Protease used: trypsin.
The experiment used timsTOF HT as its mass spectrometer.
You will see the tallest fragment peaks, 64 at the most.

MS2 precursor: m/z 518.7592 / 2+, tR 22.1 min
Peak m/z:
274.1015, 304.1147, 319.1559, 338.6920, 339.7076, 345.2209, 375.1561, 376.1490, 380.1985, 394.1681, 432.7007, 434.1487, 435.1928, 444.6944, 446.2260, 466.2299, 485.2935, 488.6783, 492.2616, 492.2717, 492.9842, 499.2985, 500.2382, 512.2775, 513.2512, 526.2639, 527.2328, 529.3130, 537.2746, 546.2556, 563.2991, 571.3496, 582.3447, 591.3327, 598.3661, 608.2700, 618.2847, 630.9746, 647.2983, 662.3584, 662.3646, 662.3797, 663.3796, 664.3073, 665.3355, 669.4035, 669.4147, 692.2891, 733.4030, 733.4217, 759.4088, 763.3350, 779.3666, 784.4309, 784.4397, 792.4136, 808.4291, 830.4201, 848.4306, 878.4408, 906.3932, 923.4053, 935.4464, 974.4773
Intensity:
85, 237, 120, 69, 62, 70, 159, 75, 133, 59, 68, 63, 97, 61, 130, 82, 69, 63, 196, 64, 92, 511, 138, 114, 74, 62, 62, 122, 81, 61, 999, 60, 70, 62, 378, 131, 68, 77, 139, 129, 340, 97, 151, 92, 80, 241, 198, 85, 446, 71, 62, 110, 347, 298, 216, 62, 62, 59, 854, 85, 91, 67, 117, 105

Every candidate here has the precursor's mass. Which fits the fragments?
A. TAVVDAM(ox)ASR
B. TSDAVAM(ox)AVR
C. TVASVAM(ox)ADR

The answer is TSDAVAM(ox)AVR, option B. b and y ions with a match: 1 for A, 10 for B and 1 for C.

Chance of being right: 99%
Annotation: 345.2209 -> y3 | 492.2616 -> y4 | 563.2991 -> y5 | 662.3646 -> y6 | 733.4030 -> y7 | 848.4306 -> y8 | 304.1147 -> b3 | 375.1561 -> b4 | 692.2891 -> b7 | 763.3350 -> b8 | 499.2985 -> y5-CH4SO | 598.3661 -> y6-CH4SO | 669.4035 -> y7-CH4SO | 784.4309 -> y8-CH4SO | 830.4201 -> y8-H2O | 274.1015 -> internal-SDA